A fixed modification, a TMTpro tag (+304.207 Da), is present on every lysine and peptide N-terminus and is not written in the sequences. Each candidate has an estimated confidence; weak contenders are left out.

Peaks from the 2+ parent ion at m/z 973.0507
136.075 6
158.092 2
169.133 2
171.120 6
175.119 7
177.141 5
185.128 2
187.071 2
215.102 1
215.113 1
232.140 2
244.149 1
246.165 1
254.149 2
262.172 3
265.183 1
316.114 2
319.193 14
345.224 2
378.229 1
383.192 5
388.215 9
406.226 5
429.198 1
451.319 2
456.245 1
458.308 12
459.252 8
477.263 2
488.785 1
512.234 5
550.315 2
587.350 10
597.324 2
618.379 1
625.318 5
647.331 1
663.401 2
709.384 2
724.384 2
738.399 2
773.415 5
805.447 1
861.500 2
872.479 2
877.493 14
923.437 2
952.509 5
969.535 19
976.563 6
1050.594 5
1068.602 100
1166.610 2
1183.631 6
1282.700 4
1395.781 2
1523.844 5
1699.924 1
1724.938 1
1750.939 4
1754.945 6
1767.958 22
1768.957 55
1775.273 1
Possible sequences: unassigned

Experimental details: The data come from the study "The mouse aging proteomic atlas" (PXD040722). Sample: Mus musculus. The sample: strain: C57BL/6J; genotype: wild type; mixed in run: ages 6, 15, 24 and 30 months. Proteins were digested with trypsin. Instrument for these spectra: Orbitrap Fusion Lumos.